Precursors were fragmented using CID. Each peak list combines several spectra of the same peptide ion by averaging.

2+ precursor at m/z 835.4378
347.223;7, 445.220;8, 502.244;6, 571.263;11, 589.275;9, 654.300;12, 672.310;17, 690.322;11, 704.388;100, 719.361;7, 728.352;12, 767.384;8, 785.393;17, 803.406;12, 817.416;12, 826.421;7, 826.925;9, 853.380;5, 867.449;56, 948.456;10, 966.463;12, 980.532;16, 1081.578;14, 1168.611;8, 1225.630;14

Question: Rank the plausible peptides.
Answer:
1. ITTEGSTIYPPYSLK: 0.99

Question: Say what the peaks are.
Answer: 704.388 y6, 867.449 y7, 672.310 b7-H2O, 785.393 b8-H2O, 980.532 y8, 1225.630 y11, 1081.578 y9, 803.406 b8, 966.463 b9, 571.263 b6-H2O, 690.322 b7, 948.456 b9-H2O, 589.275 b6, 826.925 p-H2O^2 iso1, 1168.611 y10, 445.220 b4, 719.361 y13-H2O^2, 826.421 p-H2O^2, 347.223 y3, 502.244 b5

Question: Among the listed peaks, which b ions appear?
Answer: b4, b5, b6, b7, b8 and b9.